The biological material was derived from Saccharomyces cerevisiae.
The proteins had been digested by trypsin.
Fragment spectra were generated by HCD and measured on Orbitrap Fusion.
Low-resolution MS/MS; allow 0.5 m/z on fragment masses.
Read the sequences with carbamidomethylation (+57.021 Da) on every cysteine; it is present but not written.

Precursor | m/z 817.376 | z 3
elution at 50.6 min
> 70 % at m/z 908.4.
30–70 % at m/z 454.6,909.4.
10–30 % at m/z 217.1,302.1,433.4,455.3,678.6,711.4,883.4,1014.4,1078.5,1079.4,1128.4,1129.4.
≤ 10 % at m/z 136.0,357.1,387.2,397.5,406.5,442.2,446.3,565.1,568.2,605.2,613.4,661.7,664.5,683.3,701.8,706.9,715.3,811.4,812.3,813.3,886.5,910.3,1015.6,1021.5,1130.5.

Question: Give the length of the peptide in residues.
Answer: It has 21 residues.

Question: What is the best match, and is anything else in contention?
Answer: RYGGYNTAMNPFGIPQDEYTR
How sure: 0.99
Close rivals: none in contention

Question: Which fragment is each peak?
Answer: 568.2 y4 | 683.3 y5 | 908.4 y7 | 454.6 y7²⁺ | 1021.5 y8 | 1078.5 y9 | 661.7 y11²⁺ | 711.4 b6 | 883.4 b8 | 442.2 b8²⁺ | 1014.4 b9 | 1128.4 b10 | 565.1 b10²⁺ | 715.3 b13²⁺ | 302.1 b2-H2O | 613.4 b11²⁺ or y10²⁺ | 136.0 imm(Y) | 909.4 y7 iso1 | 1015.6 b9 iso1 | 1079.4 y9 iso1 | 1129.4 b10 iso1